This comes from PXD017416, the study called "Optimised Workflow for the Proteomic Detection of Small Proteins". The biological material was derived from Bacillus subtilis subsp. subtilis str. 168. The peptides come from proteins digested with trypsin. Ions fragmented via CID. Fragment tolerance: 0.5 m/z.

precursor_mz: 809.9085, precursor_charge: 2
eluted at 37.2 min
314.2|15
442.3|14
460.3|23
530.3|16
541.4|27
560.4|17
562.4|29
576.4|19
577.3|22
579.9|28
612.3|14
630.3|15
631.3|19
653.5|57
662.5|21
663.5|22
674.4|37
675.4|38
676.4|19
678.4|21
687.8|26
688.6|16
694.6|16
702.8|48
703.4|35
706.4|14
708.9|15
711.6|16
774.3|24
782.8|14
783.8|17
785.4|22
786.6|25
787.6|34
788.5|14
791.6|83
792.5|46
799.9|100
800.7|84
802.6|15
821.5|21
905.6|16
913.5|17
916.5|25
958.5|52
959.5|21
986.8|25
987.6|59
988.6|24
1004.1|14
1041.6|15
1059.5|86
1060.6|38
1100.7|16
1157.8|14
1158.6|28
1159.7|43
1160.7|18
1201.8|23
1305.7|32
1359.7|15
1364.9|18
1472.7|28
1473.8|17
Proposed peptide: TIVFVTHDMDEAIK
Certainty: 99%
Modified residues: none
Calculated mass: 1617.8072 Da
Precursor mass error: -3.0 ppm
Cleavages seen: 10 of 13
Neutral mass: 1617.802 Da
Peak assignments:
  1059.5 y9
  653.5 y11^2+
  958.5 y8
  702.8 y12^2+
  1159.7 b10
  1060.6 y9 13C
  1305.7 y11
  579.9 y10^2+
  1472.7 b13
  1158.6 y10
  460.3 y4
  959.5 y8 13C
  821.5 y7
  1160.7 b10 13C
  560.4 b5
  1473.8 b13 13C
  913.5 b8
  530.3 y9^2+
  1041.6 y9-18
  1359.7 b12
  314.2 b3
  706.4 y6
  442.3 y4-18